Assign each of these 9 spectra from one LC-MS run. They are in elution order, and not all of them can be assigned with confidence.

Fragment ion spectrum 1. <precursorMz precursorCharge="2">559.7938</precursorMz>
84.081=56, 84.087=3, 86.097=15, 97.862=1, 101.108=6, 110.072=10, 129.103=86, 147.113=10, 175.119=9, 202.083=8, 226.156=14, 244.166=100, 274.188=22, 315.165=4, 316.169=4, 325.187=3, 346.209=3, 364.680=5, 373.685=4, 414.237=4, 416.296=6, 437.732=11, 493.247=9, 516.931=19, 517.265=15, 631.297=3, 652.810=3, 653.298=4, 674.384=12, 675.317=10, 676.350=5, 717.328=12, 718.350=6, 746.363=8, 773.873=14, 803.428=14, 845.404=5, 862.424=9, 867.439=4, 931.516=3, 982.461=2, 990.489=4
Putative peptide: KQGETVSDVR (90%)
Monoisotopic mass: 1117.5728 Da
Precursor mass error: +0.3 ppm
Fragment annotation:
84.081: imm. K-NH3
101.108: a1
175.119: y1
274.188: y2
845.404: b8
862.424: y8
990.489: y9

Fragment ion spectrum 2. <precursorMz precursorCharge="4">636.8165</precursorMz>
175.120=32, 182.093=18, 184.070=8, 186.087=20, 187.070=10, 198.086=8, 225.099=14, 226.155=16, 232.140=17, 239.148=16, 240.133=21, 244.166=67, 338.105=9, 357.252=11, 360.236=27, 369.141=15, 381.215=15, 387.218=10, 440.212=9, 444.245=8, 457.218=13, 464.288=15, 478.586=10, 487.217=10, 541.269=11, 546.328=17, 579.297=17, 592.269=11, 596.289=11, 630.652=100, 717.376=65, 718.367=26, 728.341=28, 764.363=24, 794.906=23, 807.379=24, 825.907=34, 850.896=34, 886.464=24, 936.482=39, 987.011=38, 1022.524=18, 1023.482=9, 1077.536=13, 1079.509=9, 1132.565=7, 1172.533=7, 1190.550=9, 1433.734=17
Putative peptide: AGGGGSNATTLSHPGFGTSGGSSNKLPK (90%)
Monoisotopic mass: 2543.2364 Da
Precursor mass error: +0.2 ppm
Fragment annotation:
186.087: b3
225.099: b4-H2O
226.155: y2-H2O
244.166: y2
357.252: y3
444.245: y9^2
478.586: y15^3
717.376: y15^2
936.482: y19^2
987.011: y20^2
1022.524: y21^2
1190.550: b14-H2O
1433.734: y15

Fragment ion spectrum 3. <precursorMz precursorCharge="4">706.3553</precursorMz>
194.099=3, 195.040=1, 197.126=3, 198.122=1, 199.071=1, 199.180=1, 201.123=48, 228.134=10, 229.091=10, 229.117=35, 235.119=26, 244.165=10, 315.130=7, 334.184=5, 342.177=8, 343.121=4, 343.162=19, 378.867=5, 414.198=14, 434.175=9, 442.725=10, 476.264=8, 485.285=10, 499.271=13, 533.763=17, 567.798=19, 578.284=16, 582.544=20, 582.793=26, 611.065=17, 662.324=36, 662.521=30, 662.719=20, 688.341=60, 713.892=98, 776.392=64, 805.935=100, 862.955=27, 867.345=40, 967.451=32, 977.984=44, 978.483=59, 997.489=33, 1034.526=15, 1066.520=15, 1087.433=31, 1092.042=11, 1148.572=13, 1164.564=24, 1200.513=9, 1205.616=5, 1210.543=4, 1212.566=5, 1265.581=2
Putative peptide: VENALNNLDDNPSPGDRQSLLEKQR (90%)
Monoisotopic mass: 2821.3955 Da
Precursor mass error: -1.2 ppm
Fragment annotation:
201.123: a2
229.117: b2
315.130: int ENA
342.177: int LNN
343.162: b3
414.198: b4
476.264: y12^3
485.285: int RQSL
713.892: y12^2
805.935: y14^2
862.955: y15^2
977.984: y17^2
978.483: y17^2 isotope
1034.526: y18^2
1148.572: y20^2

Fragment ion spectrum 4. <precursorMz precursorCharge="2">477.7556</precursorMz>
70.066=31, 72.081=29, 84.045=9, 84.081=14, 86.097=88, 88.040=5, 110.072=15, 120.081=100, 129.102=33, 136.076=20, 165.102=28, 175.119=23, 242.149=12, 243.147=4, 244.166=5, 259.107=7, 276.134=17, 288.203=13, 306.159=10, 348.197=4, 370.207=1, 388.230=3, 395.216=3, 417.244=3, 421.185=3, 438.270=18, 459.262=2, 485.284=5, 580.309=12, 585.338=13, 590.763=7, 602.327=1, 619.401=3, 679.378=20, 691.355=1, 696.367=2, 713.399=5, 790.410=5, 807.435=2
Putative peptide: FQVYELR (99%)
Monoisotopic mass: 953.4971 Da
Precursor mass error: -0.4 ppm
Fragment annotation:
72.081: imm. V
84.045: imm. E-H2O
86.097: imm. L/I
120.081: imm. F
136.076: imm. Y
175.119: y1
259.107: b2-NH3
276.134: b2
288.203: y2
395.216: y6-H2O^2
417.244: y3
580.309: y4
679.378: y5
790.410: y6-NH3
807.435: y6

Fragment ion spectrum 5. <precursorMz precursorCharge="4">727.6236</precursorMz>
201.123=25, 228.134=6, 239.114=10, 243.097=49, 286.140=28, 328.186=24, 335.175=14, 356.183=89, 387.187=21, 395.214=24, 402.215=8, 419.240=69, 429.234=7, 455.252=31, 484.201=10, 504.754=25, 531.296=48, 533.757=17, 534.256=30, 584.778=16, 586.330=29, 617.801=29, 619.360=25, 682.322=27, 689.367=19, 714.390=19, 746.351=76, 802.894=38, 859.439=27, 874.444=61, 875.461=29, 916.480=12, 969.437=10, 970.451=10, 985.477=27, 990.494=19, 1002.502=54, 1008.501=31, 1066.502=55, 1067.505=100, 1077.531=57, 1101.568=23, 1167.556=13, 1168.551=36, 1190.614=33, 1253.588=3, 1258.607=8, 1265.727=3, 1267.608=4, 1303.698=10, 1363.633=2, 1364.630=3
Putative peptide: THRPPQSGFPEEQLLLSDQQSLPFR (99%)
Monoisotopic mass: 2906.4675 Da
Precursor mass error: -0.8 ppm
Fragment annotation:
239.114: b2
395.214: b3
402.215: y3-NH3
419.240: y3
429.234: y7-H2O^2
484.201: int PEEQ
504.754: b9^2
617.801: b11^2
619.360: y5
682.322: b12^2
746.351: b13^2
802.894: b14^2
859.439: b15^2
990.494: y8
1008.501: b9
1077.531: y9
1190.614: y10
1303.698: y11
1363.633: b12
1364.630: b12 isotope

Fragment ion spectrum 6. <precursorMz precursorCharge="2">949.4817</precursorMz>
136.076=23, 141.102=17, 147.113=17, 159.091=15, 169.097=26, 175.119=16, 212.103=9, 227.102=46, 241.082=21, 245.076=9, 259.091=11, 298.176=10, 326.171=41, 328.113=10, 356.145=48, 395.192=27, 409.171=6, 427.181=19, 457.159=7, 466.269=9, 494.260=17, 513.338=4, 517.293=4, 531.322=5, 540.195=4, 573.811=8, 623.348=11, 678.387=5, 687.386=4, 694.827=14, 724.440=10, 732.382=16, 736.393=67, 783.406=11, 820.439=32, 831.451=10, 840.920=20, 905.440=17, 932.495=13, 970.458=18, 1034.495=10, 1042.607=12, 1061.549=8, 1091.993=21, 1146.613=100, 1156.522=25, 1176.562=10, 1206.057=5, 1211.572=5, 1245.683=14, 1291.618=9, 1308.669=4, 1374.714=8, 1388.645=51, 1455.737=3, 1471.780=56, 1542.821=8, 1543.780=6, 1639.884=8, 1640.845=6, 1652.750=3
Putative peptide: (ac)-SEPAPEVPEELFREVK (99%)
Monoisotopic mass: 1896.9469 Da
Precursor mass error: +1.0 ppm
Fragment annotation:
141.102: int PA-CO
147.113: y1
169.097: int PA
227.102: int EP
241.082: b2-H2O
259.091: b2
326.171: int PEV
356.145: b3
395.192: int EPAP
409.171: b4-H2O
427.181: b4
494.260: int PAPEV
531.322: y4
573.811: y9^2
623.348: y10^2
678.387: y5
736.393: y12^2
820.439: y14^2
1146.613: y9
1245.683: y10
1374.714: y11
1471.780: y12
1542.821: y13
1639.884: y14
1652.750: b14
Likely also present: RAFLQAILEHEEQDEEEDEVPDDETVNQMIAR, 4+, precursor 950.44. Ions: y1 175.119, y6 732.382, y7 831.451, y8 932.495, b9 1042.607, y10 1176.562, y12 1388.645

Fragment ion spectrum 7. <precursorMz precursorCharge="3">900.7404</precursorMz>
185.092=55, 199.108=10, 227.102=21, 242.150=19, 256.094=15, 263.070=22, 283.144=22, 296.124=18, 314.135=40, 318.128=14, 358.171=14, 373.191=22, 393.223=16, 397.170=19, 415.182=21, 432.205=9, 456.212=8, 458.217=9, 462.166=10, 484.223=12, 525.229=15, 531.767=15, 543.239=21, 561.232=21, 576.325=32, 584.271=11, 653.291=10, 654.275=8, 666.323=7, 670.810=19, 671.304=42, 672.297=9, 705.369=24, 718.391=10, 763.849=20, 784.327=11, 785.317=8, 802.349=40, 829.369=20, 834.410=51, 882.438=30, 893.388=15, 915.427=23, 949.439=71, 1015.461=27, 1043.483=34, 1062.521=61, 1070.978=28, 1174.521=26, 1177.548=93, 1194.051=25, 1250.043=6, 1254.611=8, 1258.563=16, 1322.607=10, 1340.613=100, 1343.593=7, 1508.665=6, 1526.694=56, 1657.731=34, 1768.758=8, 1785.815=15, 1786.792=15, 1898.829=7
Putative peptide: SPETQQMLQMWYDLDEESRWK (95%) / PSETQQMLQMWYDLDEESRWK (5%)
These differ by one swap of neighbours.
Monoisotopic mass: 2699.1996 Da
Precursor mass error: -0.1 ppm
Fragment annotation (top candidate):
185.092: b2
199.108: int PE-CO
227.102: int PE
242.150: int LQ
296.124: b3-H2O
314.135: b3
318.128: int MW
358.171: int TQQ
373.191: int QML
397.170: b4-H2O
415.182: b4
456.212: int PETQ
525.229: b5-H2O
531.767: y8^2
543.239: b5
576.325: y4
584.271: int PETQQ
653.291: b6-H2O
654.275: b6-NH3
670.810: y10^2
671.304: b6
705.369: y5
763.849: y11^2
784.327: b7-H2O
785.317: b7-NH3
829.369: y12^2
834.410: y6
915.427: b8
949.439: y7
1015.461: y15^2
1043.483: b9
1062.521: y8
1070.978: y16-NH3^2
1174.521: b10
1177.548: y9
1194.051: y18^2
1250.043: y19-NH3^2
1258.563: y19^2
1322.607: y10-H2O
1340.613: y10
1526.694: y11
1657.731: y12
1768.758: y13-NH3

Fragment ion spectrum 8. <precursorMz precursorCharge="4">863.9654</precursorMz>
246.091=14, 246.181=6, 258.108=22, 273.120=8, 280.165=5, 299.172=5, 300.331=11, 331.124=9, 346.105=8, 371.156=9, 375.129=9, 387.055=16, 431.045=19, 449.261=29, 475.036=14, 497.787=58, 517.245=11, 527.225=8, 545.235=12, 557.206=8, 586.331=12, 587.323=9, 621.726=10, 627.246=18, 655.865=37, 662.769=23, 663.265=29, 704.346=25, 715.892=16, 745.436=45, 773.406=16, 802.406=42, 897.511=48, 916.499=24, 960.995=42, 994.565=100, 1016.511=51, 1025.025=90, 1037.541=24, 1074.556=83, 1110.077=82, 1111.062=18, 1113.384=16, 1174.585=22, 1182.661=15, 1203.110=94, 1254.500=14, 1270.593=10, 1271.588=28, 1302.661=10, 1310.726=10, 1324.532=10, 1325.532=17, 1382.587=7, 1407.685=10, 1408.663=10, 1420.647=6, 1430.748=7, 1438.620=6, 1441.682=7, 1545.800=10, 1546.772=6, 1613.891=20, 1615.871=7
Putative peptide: ETFVLKDSPVRDLLPTVSSWSTPPPSSLAGLR (60%)
Fragment annotation:
449.261: y9^2
497.787: y10^2
897.511: y9
994.565: y10
1182.661: y12
1310.726: y25^2
1545.800: b29-H2O^2
1613.891: b14

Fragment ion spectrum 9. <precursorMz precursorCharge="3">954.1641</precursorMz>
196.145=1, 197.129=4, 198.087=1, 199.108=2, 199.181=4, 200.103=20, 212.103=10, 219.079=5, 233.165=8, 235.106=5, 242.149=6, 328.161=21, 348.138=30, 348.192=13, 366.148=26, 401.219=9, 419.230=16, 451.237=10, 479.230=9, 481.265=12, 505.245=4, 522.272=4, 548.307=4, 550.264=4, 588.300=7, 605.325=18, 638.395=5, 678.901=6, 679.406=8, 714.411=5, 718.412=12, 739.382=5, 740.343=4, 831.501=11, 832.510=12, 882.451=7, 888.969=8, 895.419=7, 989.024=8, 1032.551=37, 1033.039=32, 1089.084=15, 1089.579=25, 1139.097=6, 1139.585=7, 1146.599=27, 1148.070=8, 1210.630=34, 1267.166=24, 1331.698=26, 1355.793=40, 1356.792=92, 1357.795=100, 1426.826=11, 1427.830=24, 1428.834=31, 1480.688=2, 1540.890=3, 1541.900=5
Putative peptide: AQQLQDISSLLWTNMAVPSVAEFRR (90%)
Monoisotopic mass: 2859.4701 Da
Precursor mass error: +0.1 ppm
Fragment annotation:
200.103: b2
328.161: b3
401.219: int LWT
481.265: y8^2
739.382: y13^2
888.969: y15^2
989.024: y17^2
1032.551: y18^2
1089.084: y19^2
1089.579: y19^2 isotope
1146.599: y20^2
1210.630: y21^2
1267.166: y22^2
Likely also present: MSFIAPNLSIIIGASTAAK, 2+, precursor 953.03. Ions: b2 219.079, b3 366.148, b4 479.230, y6 548.307, y7 605.325, y8 718.412, y9 831.501, y14 1355.793, y15 1426.826

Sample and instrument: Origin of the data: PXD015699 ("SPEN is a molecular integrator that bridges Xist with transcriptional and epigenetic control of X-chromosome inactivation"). This sample is of Mus musculus origin. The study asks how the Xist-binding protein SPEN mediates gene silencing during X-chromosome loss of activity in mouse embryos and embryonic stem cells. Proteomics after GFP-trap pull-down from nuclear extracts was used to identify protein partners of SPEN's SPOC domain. Experimental condition: material: nuclear extract; extract: GFP-trap immunoprecipitate. The protease used was trypsin. Mass spectrometer: Q Exactive HF-X. Fragmentation method: HCD.